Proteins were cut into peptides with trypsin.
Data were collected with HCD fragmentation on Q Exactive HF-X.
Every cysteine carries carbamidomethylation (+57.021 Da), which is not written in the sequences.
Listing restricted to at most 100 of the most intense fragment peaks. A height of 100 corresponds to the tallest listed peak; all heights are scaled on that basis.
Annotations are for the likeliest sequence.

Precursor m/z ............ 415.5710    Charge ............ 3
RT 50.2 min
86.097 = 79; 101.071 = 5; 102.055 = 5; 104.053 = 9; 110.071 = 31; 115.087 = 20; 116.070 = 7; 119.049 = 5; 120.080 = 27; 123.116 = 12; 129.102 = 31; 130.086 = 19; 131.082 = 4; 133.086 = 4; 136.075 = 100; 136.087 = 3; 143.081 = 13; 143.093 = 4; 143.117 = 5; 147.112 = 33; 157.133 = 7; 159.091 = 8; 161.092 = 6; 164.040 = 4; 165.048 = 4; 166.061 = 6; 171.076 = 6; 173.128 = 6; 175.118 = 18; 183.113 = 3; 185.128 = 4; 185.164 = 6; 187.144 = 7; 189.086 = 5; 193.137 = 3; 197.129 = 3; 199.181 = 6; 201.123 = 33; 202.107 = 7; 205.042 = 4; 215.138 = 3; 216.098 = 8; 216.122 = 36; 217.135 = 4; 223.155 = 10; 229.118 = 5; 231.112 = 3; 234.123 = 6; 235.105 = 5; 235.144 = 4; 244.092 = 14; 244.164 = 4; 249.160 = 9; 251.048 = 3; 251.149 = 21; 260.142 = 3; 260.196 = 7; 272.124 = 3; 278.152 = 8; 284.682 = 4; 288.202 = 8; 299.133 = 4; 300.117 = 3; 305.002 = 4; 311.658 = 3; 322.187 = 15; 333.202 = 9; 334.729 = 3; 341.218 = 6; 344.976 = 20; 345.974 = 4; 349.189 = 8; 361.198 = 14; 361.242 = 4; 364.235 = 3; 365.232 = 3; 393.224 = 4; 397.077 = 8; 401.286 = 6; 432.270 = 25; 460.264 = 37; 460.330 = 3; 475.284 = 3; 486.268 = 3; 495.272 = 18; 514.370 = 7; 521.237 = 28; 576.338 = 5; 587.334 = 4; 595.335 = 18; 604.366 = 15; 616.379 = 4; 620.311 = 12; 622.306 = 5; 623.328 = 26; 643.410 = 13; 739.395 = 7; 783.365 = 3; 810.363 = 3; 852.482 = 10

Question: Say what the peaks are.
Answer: immonium L/I = 86.097 | immonium H = 110.071 | a(2) = 115.087 | y(1)-H2O = 129.102 | y(1)-NH3 = 130.086 | immonium Y = 136.075 | b(2) = 143.081 | y(1) = 147.112 | y(2) = 260.196 | internal ALH = 322.187 | y(6)-H2O 2+ = 361.198 | y(3) = 361.242 | internal LHL = 364.235 | a(4) = 365.232 | b(4) = 393.224 | y(4) = 475.284 | y(8)-H2O 2+ = 486.268 | y(8) 2+ = 495.272 | y(5) = 576.338 | y(10) 2+ = 587.334 | y(6) = 739.395 | y(7) = 852.482

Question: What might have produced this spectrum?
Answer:
#1 AALHLYTNTLK (prob. 99%)